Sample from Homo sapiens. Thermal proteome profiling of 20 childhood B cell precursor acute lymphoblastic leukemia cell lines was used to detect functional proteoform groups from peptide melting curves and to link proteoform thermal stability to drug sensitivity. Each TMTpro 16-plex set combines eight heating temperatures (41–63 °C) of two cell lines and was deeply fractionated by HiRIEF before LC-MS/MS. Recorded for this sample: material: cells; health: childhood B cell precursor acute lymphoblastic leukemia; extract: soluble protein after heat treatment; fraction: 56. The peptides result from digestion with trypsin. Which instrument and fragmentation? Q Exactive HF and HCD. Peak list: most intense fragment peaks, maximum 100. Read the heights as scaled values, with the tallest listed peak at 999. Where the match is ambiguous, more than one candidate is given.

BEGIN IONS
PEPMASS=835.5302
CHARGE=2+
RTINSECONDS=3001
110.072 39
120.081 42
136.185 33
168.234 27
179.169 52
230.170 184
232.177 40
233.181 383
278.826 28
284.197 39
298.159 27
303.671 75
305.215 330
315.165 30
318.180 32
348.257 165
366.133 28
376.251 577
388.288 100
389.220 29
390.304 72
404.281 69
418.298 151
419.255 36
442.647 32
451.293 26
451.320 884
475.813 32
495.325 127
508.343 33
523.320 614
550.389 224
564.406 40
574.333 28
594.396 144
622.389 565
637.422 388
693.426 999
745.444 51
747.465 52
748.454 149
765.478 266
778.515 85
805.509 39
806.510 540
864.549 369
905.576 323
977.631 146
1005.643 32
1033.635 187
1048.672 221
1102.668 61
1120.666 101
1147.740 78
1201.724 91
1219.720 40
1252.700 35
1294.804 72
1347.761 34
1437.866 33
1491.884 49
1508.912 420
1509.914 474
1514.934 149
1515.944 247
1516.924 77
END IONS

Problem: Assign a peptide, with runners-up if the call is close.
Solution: [TMTpro]-AFVAIVQSVK[TMTpro], 99%

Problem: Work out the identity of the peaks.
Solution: {"693.426": "b4", "451.320": "y1", "523.320": "b2", "376.251": "b1", "622.389": "b3", "806.510": "b5", "637.422": "y3", "864.549": "y5", "305.215": "tag ion", "905.576": "b6", "765.478": "y4", "550.389": "y2", "1048.672": "y7", "1033.635": "b7", "348.257": "a1", "748.454": "y4-NH3", "977.631": "y6", "594.396": "a3", "495.325": "a2", "1120.666": "b8", "1201.724": "b9-H2O", "778.515": "a5", "1147.740": "y8", "1294.804": "y9", "1102.668": "b8-H2O", "747.465": "y4-H2O", "120.081": "F immonium", "284.197": "int(VAI)", "318.180": "int(FVA)", "1005.643": "a7", "315.165": "int(VQS)"}